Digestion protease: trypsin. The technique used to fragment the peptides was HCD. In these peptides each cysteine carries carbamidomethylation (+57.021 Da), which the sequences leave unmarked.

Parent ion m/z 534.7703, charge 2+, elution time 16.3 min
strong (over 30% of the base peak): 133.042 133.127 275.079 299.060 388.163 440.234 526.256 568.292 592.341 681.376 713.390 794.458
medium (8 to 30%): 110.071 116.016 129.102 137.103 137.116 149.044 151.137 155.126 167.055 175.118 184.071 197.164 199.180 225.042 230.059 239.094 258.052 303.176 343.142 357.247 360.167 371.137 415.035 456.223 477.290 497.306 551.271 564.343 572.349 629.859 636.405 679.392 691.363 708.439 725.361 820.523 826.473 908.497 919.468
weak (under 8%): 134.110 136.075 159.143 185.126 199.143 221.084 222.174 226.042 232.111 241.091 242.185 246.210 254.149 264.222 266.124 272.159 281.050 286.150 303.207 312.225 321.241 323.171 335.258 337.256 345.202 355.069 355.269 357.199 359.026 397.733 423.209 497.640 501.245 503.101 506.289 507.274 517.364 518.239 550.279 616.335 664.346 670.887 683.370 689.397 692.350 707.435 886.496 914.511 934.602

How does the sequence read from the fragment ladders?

The precursor's neutral mass is 1067.526 Da, given m/z 534.7703 and charge 2+.

Start at 19.018 (water plus a proton) and follow the y series from the C-terminus:
y1 175.118: +156.100 = R
y2 303.176: +128.058 = Q
y3 440.234: +137.058 = H
y4 568.292: +128.058 = Q
y5 681.376: +113.084 = L/I
y6 794.458: +113.082 = L/I
y7 908.497: +114.039 = N
Interval from the last y ion to the full peptide (MH+): 160.04 = C(+57.02)

b series | from N-terminus | start H+ (1.007):
b2 275.079: +274.072 = a gap consistent with C(+57.02) + N
b3 388.163: +113.084 = L/I
b4 501.245: +113.082 = L/I

This spectrum was matched to CNLIQHQR, which has a computed mass of 1067.529 Da. Note that the steps do not separate L from I.

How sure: 0.99
Annotation: 175.12 [y1]; 303.18 [y2]; 440.23 [y3]; 568.29 [y4]; 681.38 [y5]; 794.46 [y6]; 397.73 [y6^2]; 908.50 [y7]; 275.08 [b2]; 388.16 [b3]; 501.25 [b4]; 286.15 [y2-NH3]; 423.21 [y3-NH3]; 550.28 [y4-H2O]; 551.27 [y4-NH3]; 664.35 [y5-NH3]; 258.05 [b2-NH3]; 371.14 [b3-NH3]; 133.04 [a1]; 360.17 [a3]; 526.26 [precursor-NH3^2]; 266.12 [internal QH]; 110.07 [imm. H]